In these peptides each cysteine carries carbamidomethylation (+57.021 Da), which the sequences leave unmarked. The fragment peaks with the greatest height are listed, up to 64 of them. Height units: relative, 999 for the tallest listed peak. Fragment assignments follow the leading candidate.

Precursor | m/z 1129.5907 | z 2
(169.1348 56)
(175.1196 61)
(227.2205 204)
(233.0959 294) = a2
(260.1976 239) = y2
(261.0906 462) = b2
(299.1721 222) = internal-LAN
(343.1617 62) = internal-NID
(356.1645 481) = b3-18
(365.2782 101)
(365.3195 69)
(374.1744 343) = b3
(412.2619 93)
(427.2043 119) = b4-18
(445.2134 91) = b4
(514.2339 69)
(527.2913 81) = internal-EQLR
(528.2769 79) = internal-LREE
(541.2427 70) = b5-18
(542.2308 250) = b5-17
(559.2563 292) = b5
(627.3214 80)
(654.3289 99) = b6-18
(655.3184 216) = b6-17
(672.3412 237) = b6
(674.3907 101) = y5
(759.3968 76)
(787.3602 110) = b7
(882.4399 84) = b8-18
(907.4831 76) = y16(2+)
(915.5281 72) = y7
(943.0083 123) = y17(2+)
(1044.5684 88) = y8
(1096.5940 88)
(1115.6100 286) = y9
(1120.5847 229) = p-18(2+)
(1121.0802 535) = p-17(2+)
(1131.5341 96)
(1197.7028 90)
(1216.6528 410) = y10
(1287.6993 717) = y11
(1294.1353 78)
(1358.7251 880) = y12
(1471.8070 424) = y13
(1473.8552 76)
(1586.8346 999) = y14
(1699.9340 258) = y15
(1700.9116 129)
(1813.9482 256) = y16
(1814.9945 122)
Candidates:
1) EMLANIDLAATAEQLREELK: 0.99
Calculated mass: 2257.1624 Da
Precursor error: +2.0 ppm
Cleavages seen: 14 of 19
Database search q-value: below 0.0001
Source protein: DNA-directed RNA polymerase subunit beta' (rpoC, A1B017)
Measured neutral mass: 2257.167 Da
Order not fixed by the main ion series: E1-M2, Q14-L15, R16-E18, L19-K20

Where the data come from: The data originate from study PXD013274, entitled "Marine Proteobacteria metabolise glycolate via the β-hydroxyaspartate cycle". This one is from Paracoccus denitrificans PD1222. Recorded for this sample: strain: PD1222; material: cells; time: mid-exponential phase; extract: SDS lysate, tryptic peptides (SP3). Digest: trypsin. Spectra were acquired on Q Exactive.